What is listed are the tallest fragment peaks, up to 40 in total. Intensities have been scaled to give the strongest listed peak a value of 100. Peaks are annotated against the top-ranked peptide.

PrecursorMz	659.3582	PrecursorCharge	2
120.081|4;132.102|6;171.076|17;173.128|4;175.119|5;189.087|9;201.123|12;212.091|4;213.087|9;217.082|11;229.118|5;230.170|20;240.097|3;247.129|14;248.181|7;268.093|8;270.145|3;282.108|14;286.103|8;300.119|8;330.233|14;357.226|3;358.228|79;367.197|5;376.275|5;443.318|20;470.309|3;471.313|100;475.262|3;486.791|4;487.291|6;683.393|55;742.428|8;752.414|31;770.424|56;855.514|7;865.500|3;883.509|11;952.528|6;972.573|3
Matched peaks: 132.102 = y1 | 247.129 = y2 | 358.228 = b1 | 471.313 = b2 | 683.393 = b4 | 770.424 = b5 | 883.509 = b6 | 229.118 = y2-H2O | 752.414 = b5-H2O | 865.500 = b6-H2O | 952.528 = b7-H2O | 330.233 = a1 | 443.318 = a2 | 742.428 = a5 | 855.514 = a6 | 171.076 = internal ST-H2O | 173.128 = internal SL-CO | 189.087 = internal ST | 201.123 = internal SL | 213.087 = internal PD | 217.082 = internal TD | 282.108 = internal PDS-H2O | 300.119 = internal PDS | 230.170 = cleaved tag
Putative peptide: [TMT6plex]-QIPDSLSTDL, probability 99%
Modified residues: a TMT 6/10/11-plex tag on the N-terminus; Precursor mass error: -0.6 ppm; Intensity explained: 87%; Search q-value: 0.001; Source protein: Dedicator of cytokinesis protein 2 (DOCK2, Q92608); Species: Homo sapiens; Observed mass: 1316.702 Da; Order not fixed by the main ion series: P3-D4, S7-T8

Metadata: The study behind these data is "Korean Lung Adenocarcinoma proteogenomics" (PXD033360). Sampled organism(s): Homo sapiens. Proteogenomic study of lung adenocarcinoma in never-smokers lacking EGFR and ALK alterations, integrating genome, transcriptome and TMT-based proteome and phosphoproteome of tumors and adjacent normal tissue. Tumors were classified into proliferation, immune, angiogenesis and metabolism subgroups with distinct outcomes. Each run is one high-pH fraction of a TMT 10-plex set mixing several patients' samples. Sample details: material: lung tissue; clinical group: never-smoker lung adenocarcinoma without EGFR or ALK alteration; extract: tryptic peptides, high-pH reversed-phase fraction, global proteome; fraction: 2. The proteins had been digested by trypsin. MS/MS on Q Exactive, fragmentation by HCD.